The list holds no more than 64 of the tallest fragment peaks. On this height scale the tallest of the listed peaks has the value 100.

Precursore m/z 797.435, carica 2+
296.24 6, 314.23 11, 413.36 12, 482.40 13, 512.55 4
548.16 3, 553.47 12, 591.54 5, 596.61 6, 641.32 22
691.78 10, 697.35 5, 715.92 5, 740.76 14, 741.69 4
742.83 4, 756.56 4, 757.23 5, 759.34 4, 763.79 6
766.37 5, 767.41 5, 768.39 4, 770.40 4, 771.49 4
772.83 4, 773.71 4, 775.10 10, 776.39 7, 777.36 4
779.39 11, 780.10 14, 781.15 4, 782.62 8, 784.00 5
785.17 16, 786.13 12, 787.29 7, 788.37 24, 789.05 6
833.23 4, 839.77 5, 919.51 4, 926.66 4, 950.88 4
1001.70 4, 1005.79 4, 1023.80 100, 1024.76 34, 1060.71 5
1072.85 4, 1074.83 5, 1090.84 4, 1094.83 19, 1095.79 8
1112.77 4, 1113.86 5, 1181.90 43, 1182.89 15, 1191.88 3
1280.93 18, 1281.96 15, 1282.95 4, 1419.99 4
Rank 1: (+42.01)-ASLVSAPSVVHTIDR, high
Calculated monoisotopic mass: 1592.8522 Da; Bonds covered: 10 of 14
Peak identities:
296.24 6 (b3-H2O), 314.23 11 (b3), 413.36 12 (b4), 482.40 13 (b5-H2O), 512.55 4 (y9 2+)
548.16 3 (y10 2+), 553.47 12 (b6-H2O), 591.54 5 (y11 2+), 596.61 6 (unassigned), 641.32 22 (y12 2+ or y5)
691.78 10 (unassigned), 697.35 5 (unassigned), 715.92 5 (unassigned), 740.76 14 (y6), 741.69 4 (y6 isotope)
742.83 4 (unassigned), 756.56 4 (unassigned), 757.23 5 (unassigned), 759.34 4 (unassigned), 763.79 6 (unassigned)
766.37 5 (unassigned), 767.41 5 (unassigned), 768.39 4 (unassigned), 770.40 4 (unassigned), 771.49 4 (unassigned)
772.83 4 (unassigned), 773.71 4 (unassigned), 775.10 10 (unassigned), 776.39 7 (unassigned), 777.36 4 (unassigned)
779.39 11 (unassigned), 780.10 14 (unassigned), 781.15 4 (unassigned), 782.62 8 (unassigned), 784.00 5 (unassigned)
785.17 16 (unassigned), 786.13 12 (unassigned), 787.29 7 (unassigned), 788.37 24 (precursor-H2O 2+), 789.05 6 (unassigned)
833.23 4 (unassigned), 839.77 5 (y7), 919.51 4 (unassigned), 926.66 4 (y8), 950.88 4 (unassigned)
1001.70 4 (unassigned), 1005.79 4 (y9-H2O), 1023.80 100 (y9), 1024.76 34 (y9 isotope), 1060.71 5 (unassigned)
1072.85 4 (b11-H2O), 1074.83 5 (unassigned), 1090.84 4 (b11), 1094.83 19 (y10), 1095.79 8 (y10 isotope)
1112.77 4 (unassigned), 1113.86 5 (unassigned), 1181.90 43 (y11), 1182.89 15 (y11 isotope), 1191.88 3 (b12)
1280.93 18 (y12), 1281.96 15 (y12 isotope), 1282.95 4 (unassigned), 1419.99 4 (b14)

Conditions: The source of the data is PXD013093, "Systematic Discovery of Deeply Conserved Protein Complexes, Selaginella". The origin of the sample is Selaginella moellendorffii. Sample details: run type: fraction series; material: green tissue; extract: native protein extract, size exclusion chromatography; fraction: SEC fraction 20. Proteolysis was carried out with trypsin. Mass spectrometer used: Orbitrap Fusion Lumos. The fragment scans are low resolution (about ±0.5 m/z).